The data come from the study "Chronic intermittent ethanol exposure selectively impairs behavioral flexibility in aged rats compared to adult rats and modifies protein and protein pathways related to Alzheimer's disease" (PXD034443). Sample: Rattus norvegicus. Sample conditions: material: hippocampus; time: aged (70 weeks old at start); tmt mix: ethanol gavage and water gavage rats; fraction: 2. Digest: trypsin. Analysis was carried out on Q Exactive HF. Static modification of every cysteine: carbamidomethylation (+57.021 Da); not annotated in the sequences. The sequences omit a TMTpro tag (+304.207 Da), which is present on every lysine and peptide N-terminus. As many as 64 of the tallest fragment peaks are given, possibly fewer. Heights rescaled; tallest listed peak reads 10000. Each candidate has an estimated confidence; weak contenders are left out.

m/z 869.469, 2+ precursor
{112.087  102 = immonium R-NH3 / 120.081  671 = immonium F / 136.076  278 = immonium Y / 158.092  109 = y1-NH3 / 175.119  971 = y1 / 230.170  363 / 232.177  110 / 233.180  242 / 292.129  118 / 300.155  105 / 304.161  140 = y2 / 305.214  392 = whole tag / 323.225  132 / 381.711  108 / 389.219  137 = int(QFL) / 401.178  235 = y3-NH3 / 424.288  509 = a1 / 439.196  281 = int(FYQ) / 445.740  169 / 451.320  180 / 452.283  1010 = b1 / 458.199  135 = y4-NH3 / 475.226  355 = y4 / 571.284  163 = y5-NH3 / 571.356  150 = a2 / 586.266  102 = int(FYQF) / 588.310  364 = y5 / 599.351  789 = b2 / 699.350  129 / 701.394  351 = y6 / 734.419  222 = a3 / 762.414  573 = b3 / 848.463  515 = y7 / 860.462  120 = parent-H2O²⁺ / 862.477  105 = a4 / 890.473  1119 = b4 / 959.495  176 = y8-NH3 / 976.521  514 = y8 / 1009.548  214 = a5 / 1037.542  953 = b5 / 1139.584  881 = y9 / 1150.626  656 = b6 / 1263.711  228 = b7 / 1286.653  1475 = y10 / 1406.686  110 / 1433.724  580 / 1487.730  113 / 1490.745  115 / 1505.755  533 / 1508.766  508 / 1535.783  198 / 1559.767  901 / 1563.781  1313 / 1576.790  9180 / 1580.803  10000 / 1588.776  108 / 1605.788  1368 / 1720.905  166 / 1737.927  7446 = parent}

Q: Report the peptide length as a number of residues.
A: Its length is 11 residues.

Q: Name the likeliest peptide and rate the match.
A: FFYQFLLGNER (confidence 99%)

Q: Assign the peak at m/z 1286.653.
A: m/z 1286.653 is due to y10, that is, the last 10 residues (FYQFLLGNER), charge 1+.

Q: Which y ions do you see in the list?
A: y1, y2, y4, y5, y6, y7, y8, y9 and y10.

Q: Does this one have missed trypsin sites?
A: Zero missed sites.